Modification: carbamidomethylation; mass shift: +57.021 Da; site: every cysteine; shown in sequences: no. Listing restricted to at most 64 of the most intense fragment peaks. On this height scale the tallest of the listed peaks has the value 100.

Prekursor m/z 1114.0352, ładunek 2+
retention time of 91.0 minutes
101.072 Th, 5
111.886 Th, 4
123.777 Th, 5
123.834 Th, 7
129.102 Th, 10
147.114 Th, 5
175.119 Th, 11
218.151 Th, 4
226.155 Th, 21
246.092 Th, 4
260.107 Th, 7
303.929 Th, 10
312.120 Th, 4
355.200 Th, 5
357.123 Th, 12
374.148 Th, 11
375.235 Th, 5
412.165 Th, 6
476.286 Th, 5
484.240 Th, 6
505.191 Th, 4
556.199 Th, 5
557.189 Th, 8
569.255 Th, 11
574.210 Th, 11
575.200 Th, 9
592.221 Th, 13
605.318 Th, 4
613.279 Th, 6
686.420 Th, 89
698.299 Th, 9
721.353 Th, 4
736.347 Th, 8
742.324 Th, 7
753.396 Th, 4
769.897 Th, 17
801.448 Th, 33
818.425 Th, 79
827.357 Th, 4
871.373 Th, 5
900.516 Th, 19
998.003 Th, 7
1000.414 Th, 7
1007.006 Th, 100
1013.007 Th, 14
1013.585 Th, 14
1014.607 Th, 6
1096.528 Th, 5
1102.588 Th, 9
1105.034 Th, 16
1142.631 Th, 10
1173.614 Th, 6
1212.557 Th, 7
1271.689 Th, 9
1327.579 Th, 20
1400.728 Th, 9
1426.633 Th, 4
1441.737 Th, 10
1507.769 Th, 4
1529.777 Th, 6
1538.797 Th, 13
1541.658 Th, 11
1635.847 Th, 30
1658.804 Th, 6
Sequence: QMNMSPPPGNAGPVIMSLEEK (very strong)
Formula: C94H155N25O31S3
Precursor mass error: +3.4 ppm
Share of listed intensity explained: 34%
Cleavages seen: 11 of 20
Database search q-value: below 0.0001
Stretches of unproven order: Q1-M2, P8-N10, G12-I15, S17-E20
Peak identities: y16++ = 818.425, y16+ = 1635.847, y15++ = 769.897, precursor-H2O++ = 1105.034, y15+ = 1538.797, b5+ = 592.221, b3-NH3+ = 357.123, b5-H2O+ = 574.210, b3+ = 374.148, y14+ = 1441.737, y1-H2O+ = 129.102, b5-NH3+ = 575.200, y10+ = 1102.588, y6+ = 736.347, b2+ = 260.107, y11+ = 1173.614, a1+ = 101.072, y1+ = 147.114, b4+ = 505.191, y5+ = 605.318

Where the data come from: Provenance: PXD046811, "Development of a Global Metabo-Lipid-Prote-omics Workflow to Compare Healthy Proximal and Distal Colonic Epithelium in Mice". The material is from Mus musculus. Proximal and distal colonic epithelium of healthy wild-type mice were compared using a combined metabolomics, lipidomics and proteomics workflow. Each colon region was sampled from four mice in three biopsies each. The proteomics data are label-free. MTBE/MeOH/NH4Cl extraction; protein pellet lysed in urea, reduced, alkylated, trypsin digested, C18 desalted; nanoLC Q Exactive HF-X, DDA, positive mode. Conditions of this sample: genotype: wild type; health: healthy. Enzyme: trypsin. Spectra were recorded on Q Exactive HF-X using HCD fragmentation.